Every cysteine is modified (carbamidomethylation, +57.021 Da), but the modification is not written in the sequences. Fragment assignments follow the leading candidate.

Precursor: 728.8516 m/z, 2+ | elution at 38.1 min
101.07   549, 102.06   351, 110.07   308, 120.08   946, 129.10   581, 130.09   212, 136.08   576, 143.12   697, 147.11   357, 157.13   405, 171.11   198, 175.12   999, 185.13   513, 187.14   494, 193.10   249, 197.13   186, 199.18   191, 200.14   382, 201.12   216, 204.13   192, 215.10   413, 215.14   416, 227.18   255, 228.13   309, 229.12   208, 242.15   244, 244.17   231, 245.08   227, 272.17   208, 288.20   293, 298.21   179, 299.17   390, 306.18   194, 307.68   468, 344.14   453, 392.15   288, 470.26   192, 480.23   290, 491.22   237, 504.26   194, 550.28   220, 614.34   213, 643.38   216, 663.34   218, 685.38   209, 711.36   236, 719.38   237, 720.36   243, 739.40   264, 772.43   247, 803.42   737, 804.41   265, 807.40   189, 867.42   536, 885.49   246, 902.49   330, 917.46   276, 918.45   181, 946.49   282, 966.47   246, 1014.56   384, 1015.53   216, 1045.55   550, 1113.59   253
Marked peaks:
ion	m/z
y1	175.12
y2	288.20
y7	867.42
y8	966.47
b2	215.10
b3	344.14
b4	491.22
Imm-E	102.06
Imm-F	120.08
Call: VDEFVGM[Oxidation]LDM[Oxidation]LR, very high, 99%
PTMs: oxidation on M7 and oxidation on M10; Elemental formula: C62H101N15O21S2; Precursor error: +10.2 ppm; Share of listed intensity explained: 21%; Cleavages seen: 6 of 11; Residues whose order the peaks leave open: V1-D2, G6-M10

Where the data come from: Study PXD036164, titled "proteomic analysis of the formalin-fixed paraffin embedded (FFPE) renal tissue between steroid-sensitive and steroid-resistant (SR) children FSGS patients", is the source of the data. Sample origin: Homo sapiens. Sample conditions: material: kidney biopsy, formalin-fixed paraffin-embedded; clinical group: focal segmental glomerulosclerosis (children). Peptides were generated by digestion with trypsin. Acquired on Q Exactive HF with HCD.